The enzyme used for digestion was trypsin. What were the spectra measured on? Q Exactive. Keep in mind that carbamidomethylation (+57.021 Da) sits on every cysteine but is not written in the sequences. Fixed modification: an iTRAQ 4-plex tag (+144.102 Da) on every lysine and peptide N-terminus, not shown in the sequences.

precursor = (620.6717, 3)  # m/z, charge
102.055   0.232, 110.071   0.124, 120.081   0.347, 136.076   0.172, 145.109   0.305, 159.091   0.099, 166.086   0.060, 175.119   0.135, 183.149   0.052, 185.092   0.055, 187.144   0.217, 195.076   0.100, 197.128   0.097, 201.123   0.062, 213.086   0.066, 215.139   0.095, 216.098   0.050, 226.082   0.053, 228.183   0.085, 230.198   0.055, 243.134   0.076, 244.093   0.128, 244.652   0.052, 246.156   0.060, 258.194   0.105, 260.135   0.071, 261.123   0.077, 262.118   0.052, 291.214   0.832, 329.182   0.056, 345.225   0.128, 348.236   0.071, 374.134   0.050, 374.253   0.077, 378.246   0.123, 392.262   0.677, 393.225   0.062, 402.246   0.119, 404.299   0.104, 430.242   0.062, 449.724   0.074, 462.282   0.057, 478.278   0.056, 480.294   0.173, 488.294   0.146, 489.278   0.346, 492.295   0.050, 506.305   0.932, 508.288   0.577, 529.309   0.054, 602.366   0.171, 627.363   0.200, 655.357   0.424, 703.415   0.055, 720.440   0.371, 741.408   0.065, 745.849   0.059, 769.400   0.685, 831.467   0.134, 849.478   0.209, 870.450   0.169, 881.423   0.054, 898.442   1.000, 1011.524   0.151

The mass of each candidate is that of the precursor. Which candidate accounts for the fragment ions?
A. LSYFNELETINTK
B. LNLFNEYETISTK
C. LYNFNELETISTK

A, which is LSYFNELETINTK. The number of matched b and y ions is 12 for A, 3 for B and 3 for C.

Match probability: 0.99
Peaks accounted for: imm. E (102.055), imm. F (120.081), imm. Y (136.076), cleaved tag (145.109), int(TI-CO) (187.144), int(TI-H2O) (197.128), int(TI) (215.139), int(NT) (216.098), int(NE-H2O) (226.082), a1 (230.198), int(EL) (243.134), int(NE) (244.093), y3-H2O++ (244.652), b1 (258.194), int(FN) (262.118), y1 (291.214), int(TIN) (329.182), b2 (345.225), y2-H2O (374.253), y2 (392.262), a3 (480.294), y3-H2O (488.294), y3-NH3 (489.278), y3 (506.305), b3 (508.288), y4-NH3 (602.366), a4 (627.363), b4 (655.357), y5-NH3 (703.415), y5 (720.440), a5 (741.408), b5 (769.400), y6-H2O (831.467), y6 (849.478), a6 (870.450), b6-NH3 (881.423), b6 (898.442), b7 (1011.524)